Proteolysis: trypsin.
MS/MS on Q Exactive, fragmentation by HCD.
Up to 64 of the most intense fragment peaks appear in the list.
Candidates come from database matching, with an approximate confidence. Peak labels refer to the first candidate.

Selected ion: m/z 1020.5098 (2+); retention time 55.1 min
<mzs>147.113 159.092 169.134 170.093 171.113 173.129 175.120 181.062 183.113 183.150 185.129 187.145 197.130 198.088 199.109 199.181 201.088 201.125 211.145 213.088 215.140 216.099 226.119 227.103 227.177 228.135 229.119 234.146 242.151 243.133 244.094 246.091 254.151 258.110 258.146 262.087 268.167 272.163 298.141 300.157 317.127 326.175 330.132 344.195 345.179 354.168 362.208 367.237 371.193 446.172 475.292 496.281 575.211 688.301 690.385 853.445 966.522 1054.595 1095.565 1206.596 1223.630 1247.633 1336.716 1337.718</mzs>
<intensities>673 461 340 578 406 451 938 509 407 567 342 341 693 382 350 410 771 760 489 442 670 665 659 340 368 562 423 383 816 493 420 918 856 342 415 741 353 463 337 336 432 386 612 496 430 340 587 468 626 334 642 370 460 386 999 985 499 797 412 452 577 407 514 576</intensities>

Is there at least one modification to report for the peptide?
Yes, it carries oxidation on M2.

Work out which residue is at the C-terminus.
K, lysine.

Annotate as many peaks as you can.
147.113 y1 | 234.146 y2 | 362.208 y3 | 475.292 y4 | 690.385 y6 | 853.445 y7 | 966.522 y8 | 1095.565 y9 | 1223.630 y10 | 1336.716 y11 | 262.087 b2 | 344.195 y3-H2O | 345.179 y3-NH3 | 1206.596 y10-NH3 | 198.088 b2-CH4SO | 330.132 internal AEE | 371.193 internal IQE | 1337.718 y11 13C

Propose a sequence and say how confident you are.
NM(+15.99)AEEIIQEIYSQIQSK (99%)

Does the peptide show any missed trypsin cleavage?
Count: 0.

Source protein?
transketolase (TKT, H0UT42, Cavia porcellus), residues 234 to 250.